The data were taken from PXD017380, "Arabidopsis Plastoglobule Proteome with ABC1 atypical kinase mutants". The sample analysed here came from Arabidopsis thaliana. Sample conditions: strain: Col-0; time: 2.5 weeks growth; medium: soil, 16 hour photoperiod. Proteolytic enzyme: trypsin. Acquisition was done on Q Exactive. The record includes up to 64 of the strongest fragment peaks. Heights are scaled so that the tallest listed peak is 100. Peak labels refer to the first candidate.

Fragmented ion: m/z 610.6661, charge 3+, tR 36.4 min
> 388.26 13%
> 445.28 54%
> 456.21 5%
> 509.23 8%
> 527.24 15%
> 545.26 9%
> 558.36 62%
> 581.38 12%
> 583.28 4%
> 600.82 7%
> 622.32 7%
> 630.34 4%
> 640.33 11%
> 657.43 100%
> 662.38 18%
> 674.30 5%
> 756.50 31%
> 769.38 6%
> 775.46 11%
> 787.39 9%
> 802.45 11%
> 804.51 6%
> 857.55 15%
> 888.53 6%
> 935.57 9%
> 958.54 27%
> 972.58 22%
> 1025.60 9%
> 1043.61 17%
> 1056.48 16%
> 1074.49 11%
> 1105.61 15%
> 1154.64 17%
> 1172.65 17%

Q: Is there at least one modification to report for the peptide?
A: No.

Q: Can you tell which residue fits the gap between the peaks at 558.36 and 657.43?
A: They sit 99.07 apart, and that matches valine (V) (residue mass 99.07).

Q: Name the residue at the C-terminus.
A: K (lysine).

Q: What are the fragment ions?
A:
| m/z | ion |
|---|---|
| 388.26 | y4 |
| 445.28 | y5 +G |
| 558.36 | y6 +I |
| 657.43 | y7 +V |
| 756.50 | y8 +V |
| 857.55 | y9 +T |
| 972.58 | y10 +D |
| 1043.61 | y11 +A |
| 1172.65 | y12 +E |
| 545.26 | b6 |
| 787.39 | b8 +IE |
| 1074.49 | b11 +ADT |
| 1025.60 | y11-H2O |
| 1154.64 | y12-H2O |
| 527.24 | b6-H2O |
| 640.33 | b7-H2O |
| 769.38 | b8-H2O |
| 1056.48 | b11-H2O |

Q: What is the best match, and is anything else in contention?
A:
- LADGSTIEADTVVIGIGAK [99%]

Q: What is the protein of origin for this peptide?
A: Monodehydroascorbate reductase, chloroplastic/mitochondrial (MDAR5, P92947), residues 297 to 315 (shared; other genes: 3).

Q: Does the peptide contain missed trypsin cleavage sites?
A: No.

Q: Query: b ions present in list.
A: b6, b8 and b11.